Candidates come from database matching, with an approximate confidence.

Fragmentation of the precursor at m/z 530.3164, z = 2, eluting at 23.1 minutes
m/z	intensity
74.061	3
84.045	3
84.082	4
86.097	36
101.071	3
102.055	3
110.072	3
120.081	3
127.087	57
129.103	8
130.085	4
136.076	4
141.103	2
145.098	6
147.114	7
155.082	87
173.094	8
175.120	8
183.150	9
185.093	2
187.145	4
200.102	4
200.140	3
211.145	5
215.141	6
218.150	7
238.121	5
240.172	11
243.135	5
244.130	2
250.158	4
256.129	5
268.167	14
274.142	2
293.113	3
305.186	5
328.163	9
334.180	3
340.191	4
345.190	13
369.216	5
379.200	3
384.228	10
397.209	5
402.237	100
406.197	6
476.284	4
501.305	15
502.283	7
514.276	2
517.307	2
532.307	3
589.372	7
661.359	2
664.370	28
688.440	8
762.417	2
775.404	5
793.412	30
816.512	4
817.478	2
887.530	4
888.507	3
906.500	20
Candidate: TAAQVLLSTR
How sure: very strong, 99%
Modifications: none
Source protein: Dimethylaniline monooxygenase [N-oxide-forming] 4 (FMO4, P31512)
Location: 206-215
Organism: Homo sapiens
Measured neutral mass: 1058.618 Da
Order taken from the database: T1-A2, L7-T9
Ion assignments: 155.082 b2-H2O | 86.097 L/I immonium | 345.190 y3-H2O | 688.440 y6 | 175.120 y1 | 173.094 b2 | 589.372 y5 | 145.098 a2 | 476.284 y4 | 887.530 y8 | 101.071 Q immonium | 84.045 Q-NH3 immonium | 74.061 a1 | 244.130 b3
Probably co-isolated: GPLEYVPSAK (2+), giving 147.114 y1 | 218.150 y2 | 268.167 b3 | 305.186 y3 | 397.209 b4 | 402.237 y4 | 501.305 y5 | 664.370 y6 | 793.412 y7 | 906.500 y8

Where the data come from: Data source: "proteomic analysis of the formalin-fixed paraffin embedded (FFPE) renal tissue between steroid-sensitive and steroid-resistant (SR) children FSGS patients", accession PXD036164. The origin of the sample is Homo sapiens. Recorded for this sample: material: kidney biopsy, formalin-fixed paraffin-embedded; clinical group: focal segmental glomerulosclerosis (children). Proteins were digested with trypsin. Instrument: Q Exactive HF; fragmentation: HCD.